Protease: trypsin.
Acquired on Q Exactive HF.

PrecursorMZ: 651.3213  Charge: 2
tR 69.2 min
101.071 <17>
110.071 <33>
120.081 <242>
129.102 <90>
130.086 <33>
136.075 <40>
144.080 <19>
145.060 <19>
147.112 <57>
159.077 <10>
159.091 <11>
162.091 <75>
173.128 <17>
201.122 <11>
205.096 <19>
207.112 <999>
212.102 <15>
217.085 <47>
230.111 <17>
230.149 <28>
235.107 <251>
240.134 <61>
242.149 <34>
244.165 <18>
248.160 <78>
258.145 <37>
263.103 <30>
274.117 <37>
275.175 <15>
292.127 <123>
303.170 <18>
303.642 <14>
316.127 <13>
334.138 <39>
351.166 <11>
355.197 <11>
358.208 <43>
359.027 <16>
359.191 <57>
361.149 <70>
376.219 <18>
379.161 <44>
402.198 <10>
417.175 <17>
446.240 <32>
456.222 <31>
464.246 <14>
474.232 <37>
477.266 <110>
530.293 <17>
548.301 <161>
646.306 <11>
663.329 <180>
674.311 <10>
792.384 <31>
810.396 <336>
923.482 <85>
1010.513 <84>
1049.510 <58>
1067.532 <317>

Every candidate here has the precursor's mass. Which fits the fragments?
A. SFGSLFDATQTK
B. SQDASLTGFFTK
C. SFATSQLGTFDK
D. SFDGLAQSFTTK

(A)

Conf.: 0.99
Peak labels:
ion	m/z
Q immonium	101.071
F immonium	120.081
y1-H2O	129.102
y1-NH3	130.086
internal GS	145.060
y1	147.112
internal SL-CO	173.128
internal SL	201.122
internal FG	205.096
a2	207.112
internal TQ-H2O	212.102
internal TQ	230.111
y2-H2O	230.149
b2	235.107
internal GSL-H2O	240.134
y2	248.160
internal GSL	258.145
internal FD	263.103
b3-H2O	274.117
b3	292.127
internal FDA	334.138
a4	351.166
y3-H2O	358.208
y3-NH3	359.191
b4-H2O	361.149
y3	376.219
b4	379.161
internal ATQT	402.198
b5-H2O	474.232
y4	477.266
y5-H2O	530.293
y5	548.301
y6-NH3	646.306
y6	663.329
y7-H2O	792.384
y7	810.396
y8	923.482
y9	1010.513
y10	1067.532